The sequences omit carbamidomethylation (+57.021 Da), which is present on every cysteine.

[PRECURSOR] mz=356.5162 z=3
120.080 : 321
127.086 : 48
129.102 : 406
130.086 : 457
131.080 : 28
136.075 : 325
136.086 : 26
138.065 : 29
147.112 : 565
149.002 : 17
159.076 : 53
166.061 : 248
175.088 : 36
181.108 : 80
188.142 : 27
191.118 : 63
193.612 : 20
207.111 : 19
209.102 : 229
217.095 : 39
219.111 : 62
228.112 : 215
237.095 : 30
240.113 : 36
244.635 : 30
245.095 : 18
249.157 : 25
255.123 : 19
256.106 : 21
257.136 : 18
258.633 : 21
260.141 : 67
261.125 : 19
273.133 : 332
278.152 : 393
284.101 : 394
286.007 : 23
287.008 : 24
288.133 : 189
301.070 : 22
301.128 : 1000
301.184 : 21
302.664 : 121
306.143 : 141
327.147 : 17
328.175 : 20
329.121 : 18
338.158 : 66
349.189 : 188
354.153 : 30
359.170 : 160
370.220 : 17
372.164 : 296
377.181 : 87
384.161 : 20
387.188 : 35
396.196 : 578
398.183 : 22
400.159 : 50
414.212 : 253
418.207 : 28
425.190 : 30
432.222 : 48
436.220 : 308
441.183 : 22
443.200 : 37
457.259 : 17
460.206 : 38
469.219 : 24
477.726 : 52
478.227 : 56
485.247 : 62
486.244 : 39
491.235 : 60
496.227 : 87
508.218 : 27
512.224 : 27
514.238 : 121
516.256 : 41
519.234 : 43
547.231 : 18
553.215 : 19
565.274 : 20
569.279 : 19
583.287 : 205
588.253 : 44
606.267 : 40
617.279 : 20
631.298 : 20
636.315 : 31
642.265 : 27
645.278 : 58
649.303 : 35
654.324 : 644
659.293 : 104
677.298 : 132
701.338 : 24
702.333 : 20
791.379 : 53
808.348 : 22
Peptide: LYHAFSAMK (near certain)
Calculated monoisotopic mass: 1066.5270 Da
Error: -0.2 ppm
Backbone bonds with an ion: 8 of 8
Neutral mass: 1066.527 Da
Labelled peaks:
- imm. F, 120.080
- y(1)-H2O, 129.102
- y(1)-NH3, 130.086
- SA-CO internal, 131.080
- imm. Y, 136.075
- y(1), 147.112
- SA internal, 159.076
- HA-CO internal, 181.108
- AF-CO internal, 191.118
- HA internal, 209.102
- AF internal, 219.111
- a(2), 249.157
- y(2)-H2O, 260.141
- y(2)-NH3, 261.125
- YH-CO internal, 273.133
- y(2), 278.152
- AFS-H2O internal, 288.133
- YH internal, 301.128
- AFS internal, 306.143
- y(3), 349.189
- YHA internal, 372.164
- AFSA internal, 377.181
- y(7)-H2O 2+, 387.188
- y(7) 2+, 396.196
- b(3), 414.212
- y(4)-H2O, 418.207
- y(4), 436.220
- HAFS internal, 443.200
- y(8) 2+, 477.726
- y(8) 2+ isotope, 478.227
- b(4), 485.247
- YHAF internal, 519.234
- y(5)-H2O, 565.274
- y(5), 583.287
- y(6)-H2O, 636.315
- y(6), 654.324
- b(6)-H2O, 701.338
- y(7), 791.379

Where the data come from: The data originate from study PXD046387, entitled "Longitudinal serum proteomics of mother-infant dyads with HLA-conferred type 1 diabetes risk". The sample was prepared from Homo sapiens. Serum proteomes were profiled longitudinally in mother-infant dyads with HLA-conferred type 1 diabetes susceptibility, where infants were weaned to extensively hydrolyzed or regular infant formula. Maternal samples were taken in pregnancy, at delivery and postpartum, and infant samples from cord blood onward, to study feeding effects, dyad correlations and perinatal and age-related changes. The sample: material: serum; clinical group: HLA-conferred type 1 diabetes risk; time: time of delivery. Digestion was done with trypsin. Spectra were acquired by HCD fragmentation; the instrument was Q Exactive HF.